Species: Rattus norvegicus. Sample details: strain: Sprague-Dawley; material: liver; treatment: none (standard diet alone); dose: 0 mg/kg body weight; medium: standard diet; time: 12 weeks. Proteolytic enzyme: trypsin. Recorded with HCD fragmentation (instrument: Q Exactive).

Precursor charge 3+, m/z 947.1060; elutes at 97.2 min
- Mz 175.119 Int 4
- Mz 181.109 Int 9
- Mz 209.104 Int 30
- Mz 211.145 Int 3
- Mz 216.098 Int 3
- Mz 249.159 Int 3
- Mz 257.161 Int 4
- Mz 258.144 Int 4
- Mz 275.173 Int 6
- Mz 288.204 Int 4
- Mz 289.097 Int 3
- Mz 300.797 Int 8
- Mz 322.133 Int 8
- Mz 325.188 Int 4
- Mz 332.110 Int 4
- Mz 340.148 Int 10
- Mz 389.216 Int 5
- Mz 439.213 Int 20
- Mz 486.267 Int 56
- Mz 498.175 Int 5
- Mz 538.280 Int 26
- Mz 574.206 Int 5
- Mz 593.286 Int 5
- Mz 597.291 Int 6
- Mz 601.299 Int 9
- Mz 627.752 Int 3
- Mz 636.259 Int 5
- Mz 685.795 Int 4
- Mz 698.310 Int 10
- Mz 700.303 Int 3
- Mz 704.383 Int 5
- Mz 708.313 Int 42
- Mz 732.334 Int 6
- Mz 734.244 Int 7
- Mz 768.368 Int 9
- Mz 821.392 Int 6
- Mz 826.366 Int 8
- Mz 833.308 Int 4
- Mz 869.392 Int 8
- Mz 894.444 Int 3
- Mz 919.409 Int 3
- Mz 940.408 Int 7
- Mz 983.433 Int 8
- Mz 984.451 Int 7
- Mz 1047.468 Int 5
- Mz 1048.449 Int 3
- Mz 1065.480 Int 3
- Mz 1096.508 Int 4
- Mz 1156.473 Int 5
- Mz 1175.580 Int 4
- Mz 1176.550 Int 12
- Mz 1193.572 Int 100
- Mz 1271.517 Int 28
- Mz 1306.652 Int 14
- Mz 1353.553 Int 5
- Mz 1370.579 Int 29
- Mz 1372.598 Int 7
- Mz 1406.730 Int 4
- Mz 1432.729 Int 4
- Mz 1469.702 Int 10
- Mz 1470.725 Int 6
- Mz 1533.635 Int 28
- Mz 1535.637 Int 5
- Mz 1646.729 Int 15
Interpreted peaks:
ion	m/z
y10	1193.572
y4	486.267
PLNHMD internal	708.313
b2	209.104
b12	1370.579
b11	1271.517
b13	1533.635
b5	538.280
b4	439.213
b14	1646.729
y11	1306.652
y10-NH3	1176.550
y12	1469.702
b3	340.148
b6	698.310
y5	601.299
a2	181.109
b7	826.366
y8	983.433
b3-H2O	322.133
y7	869.392
b8	940.408
y10++	597.291
y2	275.173
y6	732.334
b11++	636.259
b10	1156.473
PLNHM internal	593.286
b12-NH3	1353.553
y3	389.216
NHMD internal	498.175
PLN internal	325.188
y10-H2O	1175.580
y2-H2O	257.161
y9	1096.508
y2-NH3	258.144
b12++	685.795
TDD internal	332.110
IP internal	211.145
C[Carbamidomethyl]Q internal	289.097
b11-NH3++	627.752
NT internal	216.098
ID: HAMVVC[Carbamidomethyl]QNTDDVYIPLNHMDPNQK
Probability correct: 99%
Other candidates: nothing close
Mods: carbamidomethylation on C6; Elemental formula: C120H187N35O39S3; Calculated mass: 2838.2888 Da; Bonds covered: 20 of 23; Source protein: 2-oxoadipate dehydrogenase complex component E1 (Dhtkd1, Q4KLP0); Position in protein: 605-628; Taxon: Rattus norvegicus; Measured neutral mass: 2838.296 Da; Residues whose order the peaks leave open: H1-A2, T9-D10, Q23-K24